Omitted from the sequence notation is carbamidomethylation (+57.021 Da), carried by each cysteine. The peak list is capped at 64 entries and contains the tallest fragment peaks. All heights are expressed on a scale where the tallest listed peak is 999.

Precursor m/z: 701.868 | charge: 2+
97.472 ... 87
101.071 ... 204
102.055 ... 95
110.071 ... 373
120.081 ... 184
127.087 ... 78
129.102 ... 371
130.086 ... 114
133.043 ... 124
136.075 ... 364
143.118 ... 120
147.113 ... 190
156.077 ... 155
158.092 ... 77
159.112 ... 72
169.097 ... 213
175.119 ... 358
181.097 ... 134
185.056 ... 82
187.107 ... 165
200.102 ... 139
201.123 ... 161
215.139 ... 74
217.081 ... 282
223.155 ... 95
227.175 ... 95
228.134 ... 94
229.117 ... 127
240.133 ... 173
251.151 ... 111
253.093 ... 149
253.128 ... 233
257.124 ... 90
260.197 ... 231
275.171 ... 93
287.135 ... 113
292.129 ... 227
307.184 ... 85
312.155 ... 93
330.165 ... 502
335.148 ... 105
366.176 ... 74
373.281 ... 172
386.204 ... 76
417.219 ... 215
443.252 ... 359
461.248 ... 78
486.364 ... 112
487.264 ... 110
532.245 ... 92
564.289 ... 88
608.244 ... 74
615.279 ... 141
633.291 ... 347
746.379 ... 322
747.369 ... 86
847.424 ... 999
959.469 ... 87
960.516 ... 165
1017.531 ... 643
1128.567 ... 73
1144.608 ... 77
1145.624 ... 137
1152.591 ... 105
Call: VSAQGITLTDNQR (confident, 99%)
Calculated monoisotopic mass: 1401.7212 Da | Explained intensity: 46% | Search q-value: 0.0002 | Measured neutral mass: 1401.721 Da | Residues whose order the peaks leave open: V1-S2, A3-Q4, N11-Q12
Fragment ions:
imm(Q): 101.071
y1-NH3: 158.092
a2: 159.112
b2-H2O: 169.097
y1: 175.119
b2: 187.107
b3-H2O: 240.133
internal AQG: 257.124
internal SAQ: 287.135
internal LTD-H2O: 312.155
internal LTD: 330.165
b4: 386.204
y3: 417.219
y4: 532.245
y10-H2O++: 564.289
y5-H2O: 615.279
y5: 633.291
y6: 746.379
y7: 847.424
y8: 960.516
y9: 1017.531
y10-NH3: 1128.567

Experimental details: The sample was prepared from Mus musculus. Sample details: genotype: wild type. The proteins were cleaved with trypsin. Setup: Q Exactive Plus, HCD.